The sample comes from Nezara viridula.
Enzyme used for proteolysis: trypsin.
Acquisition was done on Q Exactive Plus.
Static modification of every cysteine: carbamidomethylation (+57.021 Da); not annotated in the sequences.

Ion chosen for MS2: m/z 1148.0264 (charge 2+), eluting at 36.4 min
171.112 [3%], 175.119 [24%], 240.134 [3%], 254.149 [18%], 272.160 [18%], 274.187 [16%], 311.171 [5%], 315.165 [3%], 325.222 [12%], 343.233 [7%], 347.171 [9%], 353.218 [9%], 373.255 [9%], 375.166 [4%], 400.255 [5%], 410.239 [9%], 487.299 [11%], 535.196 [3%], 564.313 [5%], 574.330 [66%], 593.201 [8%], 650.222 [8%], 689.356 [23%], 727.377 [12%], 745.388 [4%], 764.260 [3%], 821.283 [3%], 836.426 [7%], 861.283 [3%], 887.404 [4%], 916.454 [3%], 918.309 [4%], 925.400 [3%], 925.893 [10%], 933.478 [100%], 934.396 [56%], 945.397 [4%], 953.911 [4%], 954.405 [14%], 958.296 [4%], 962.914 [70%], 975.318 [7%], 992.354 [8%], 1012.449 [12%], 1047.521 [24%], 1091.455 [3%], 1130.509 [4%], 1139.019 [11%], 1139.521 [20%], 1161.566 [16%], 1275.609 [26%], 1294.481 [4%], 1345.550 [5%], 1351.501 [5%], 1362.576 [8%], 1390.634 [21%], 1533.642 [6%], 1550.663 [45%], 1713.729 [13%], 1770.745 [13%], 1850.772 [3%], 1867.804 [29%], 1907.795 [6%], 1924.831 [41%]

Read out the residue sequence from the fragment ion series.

With m/z 1148.0264 and charge 2+, the precursor has a neutral mass of 2294.038 Da.

y series | from C-terminus | start H2O + H+ (19.018):
y1 175.119: +156.101 = R
y2 274.187: +99.068 = V
y3 373.255: +99.068 = V
y4 487.299: +114.044 = N
y5 574.330: +87.031 = S
y6 689.356: +115.026 = D
y7 836.426: +147.070 = F
y8 933.478: +97.052 = P
y9 1047.521: +114.043 = N
y10 1161.566: +114.045 = N
y11 1275.609: +114.043 = N
y12 1390.634: +115.025 = D
y13 1550.663: +160.029 = C(+57.02)
y14 1713.729: +163.066 = Y
y15 1770.745: +57.016 = G
y16 1867.804: +97.059 = P
y17 1924.831: +57.027 = G
Step from the last y ion to MH+: 370.21 = unidentified residues

The b ions, taken from the N-terminus, build up from a proton (1.007):
b2 171.112: +170.105 = perhaps A + V, or G + L/I (order unknown)
b3 272.160: +101.048 = T
b ion 745.388: +473.228 = unidentified residues
b ion 1362.576: +617.188 = unidentified residues

From b 272.160, y 1924.831 and the neutral mass: 99.06 = V

Reading, N- to C-terminus: [gap 170.105]TVGPGYCDNNNPFDSNVVR (unresolved stretches are given as masses).

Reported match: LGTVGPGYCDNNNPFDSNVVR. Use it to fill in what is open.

Gap 170.105 -> LG (170.106)
The peptide's calculated mass is 2294.039 Da.

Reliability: firm, 99%
Fragment ions: b2+ (171.112); y1+ (175.119); b3-H2O+ (254.149); b3+ (272.160); y2+ (274.187); VGPG internal (311.171); GTVG internal (315.165); b4-H2O+ (353.218); y3+ (373.255); GPGY internal (375.166); b5-H2O+ (410.239); y4+ (487.299); b7-H2O+ (564.313); y5+ (574.330); PGYCD internal (593.201); y6+ (689.356); b8-H2O+ (727.377); b8+ (745.388); y7+ (836.426); b9-H2O+ (887.404); y8-NH3+ (916.454); y16-H2O++ (925.400); y16-NH3++ (925.893); y8+ (933.478); y16++ (934.396); y17-H2O++ (953.911); y17-NH3++ (954.405); y17++ (962.914); y18++ (1012.449); y9+ (1047.521); precursor-H2O++ (1139.019); precursor-NH3++ (1139.521); y10+ (1161.566); y11+ (1275.609); b13-NH3+ (1345.550); b13+ (1362.576); y12+ (1390.634); y13-NH3+ (1533.642); y13+ (1550.663); y14+ (1713.729); y15+ (1770.745); y16-NH3+ (1850.772); y16+ (1867.804); y17-NH3+ (1907.795); y17+ (1924.831)